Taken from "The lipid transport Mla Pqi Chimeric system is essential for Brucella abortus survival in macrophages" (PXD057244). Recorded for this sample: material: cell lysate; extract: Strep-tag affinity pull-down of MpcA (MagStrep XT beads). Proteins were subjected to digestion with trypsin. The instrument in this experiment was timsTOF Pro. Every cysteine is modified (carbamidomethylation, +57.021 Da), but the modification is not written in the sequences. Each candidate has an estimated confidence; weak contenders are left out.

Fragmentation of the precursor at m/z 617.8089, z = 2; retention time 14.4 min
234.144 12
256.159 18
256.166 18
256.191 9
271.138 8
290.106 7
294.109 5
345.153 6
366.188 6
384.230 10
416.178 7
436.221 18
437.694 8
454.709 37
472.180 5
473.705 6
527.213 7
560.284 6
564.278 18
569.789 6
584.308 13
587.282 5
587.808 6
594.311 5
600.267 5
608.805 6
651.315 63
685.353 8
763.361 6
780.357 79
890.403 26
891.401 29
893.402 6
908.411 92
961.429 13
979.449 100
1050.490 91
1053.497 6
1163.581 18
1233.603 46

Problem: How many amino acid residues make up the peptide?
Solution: It has 12 residues.

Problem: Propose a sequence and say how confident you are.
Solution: ALAAQESQAMSK
Confidence: firm, 99%

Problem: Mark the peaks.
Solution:
mz,ion
234.144,y2
436.221,y4
564.278,y5
651.315,y6
780.357,y7
908.411,y8
454.709,y8++
979.449,y9
1050.490,y10
1163.581,y11
256.166,b3
584.308,b6
890.403,y8-H2O
891.401,y8-NH3
961.429,y9-H2O
608.805,precursor-H2O++
271.138,internal-AAQ
416.178,internal-AQES

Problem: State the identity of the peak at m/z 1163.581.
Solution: m/z 1163.581 is identified as y11, representing the last 11 residues (LAAQESQAMSK), charge 1+.

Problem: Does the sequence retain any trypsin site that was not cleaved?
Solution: Count: 0.